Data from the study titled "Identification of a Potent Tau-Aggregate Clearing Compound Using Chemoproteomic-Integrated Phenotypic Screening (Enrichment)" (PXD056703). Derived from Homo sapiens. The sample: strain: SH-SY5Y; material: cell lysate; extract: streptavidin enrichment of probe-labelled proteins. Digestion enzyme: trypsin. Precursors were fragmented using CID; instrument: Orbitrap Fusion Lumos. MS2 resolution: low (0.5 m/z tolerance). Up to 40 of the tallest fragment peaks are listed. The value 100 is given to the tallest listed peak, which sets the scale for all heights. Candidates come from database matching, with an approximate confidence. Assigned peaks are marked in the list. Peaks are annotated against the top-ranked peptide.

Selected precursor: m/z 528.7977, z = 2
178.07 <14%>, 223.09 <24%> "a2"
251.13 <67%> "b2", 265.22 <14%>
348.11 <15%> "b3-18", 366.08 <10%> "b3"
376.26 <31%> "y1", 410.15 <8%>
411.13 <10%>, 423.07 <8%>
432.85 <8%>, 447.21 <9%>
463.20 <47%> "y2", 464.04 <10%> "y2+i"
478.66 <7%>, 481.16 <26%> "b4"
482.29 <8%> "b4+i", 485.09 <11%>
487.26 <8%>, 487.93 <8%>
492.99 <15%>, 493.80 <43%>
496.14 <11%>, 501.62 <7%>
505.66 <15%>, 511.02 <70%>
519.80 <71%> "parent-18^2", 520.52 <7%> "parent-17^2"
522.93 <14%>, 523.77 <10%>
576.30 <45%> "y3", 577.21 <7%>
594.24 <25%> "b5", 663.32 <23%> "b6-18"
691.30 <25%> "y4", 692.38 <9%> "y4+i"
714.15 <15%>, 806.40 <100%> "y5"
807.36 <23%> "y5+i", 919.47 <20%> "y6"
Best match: HLDDLSK[TMT6plex], probability 99%
Modifications: a TMT 6/10/11-plex tag on K7; Monoisotopic mass: 1055.5814 Da; Mass error: -0.5 ppm; Protein's organism: Homo sapiens; Measured neutral mass: 1055.581 Da; Order taken from the database: none